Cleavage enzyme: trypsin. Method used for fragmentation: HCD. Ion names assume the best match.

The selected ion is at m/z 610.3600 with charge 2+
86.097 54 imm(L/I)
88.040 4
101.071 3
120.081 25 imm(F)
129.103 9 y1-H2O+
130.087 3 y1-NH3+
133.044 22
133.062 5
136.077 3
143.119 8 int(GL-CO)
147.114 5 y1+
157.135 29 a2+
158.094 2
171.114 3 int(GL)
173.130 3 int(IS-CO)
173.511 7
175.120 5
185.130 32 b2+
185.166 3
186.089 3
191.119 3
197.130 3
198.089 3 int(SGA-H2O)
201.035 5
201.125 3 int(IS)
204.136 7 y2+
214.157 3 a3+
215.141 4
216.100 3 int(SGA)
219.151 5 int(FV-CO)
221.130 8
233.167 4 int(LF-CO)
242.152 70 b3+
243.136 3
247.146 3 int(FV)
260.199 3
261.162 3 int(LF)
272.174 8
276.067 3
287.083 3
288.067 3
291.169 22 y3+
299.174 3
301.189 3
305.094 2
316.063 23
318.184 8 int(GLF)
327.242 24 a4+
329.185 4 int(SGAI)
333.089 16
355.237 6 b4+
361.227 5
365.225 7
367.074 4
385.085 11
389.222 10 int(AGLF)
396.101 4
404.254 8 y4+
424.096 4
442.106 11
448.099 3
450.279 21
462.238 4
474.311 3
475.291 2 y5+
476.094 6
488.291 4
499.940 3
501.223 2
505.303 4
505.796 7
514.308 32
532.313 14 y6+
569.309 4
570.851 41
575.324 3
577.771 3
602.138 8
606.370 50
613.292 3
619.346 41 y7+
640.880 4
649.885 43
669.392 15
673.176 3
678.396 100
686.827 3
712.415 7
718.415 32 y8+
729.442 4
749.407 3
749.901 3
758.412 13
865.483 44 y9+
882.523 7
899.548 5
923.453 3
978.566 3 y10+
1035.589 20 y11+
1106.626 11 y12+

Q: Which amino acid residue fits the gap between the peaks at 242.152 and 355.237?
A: Here the gap is 113.085, a match for leucine or isoleucine (L/I) with its residue mass of 113.084.

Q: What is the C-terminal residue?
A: K = lysine.

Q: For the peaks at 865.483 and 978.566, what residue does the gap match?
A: Between the peaks lies a gap of 113.083, matching leucine or isoleucine (L/I), for which the residue mass is 113.084.

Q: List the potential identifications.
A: IAGLFVSGAISGK
Certainty: 0.99
Competing matches: none

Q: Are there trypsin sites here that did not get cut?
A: It has none.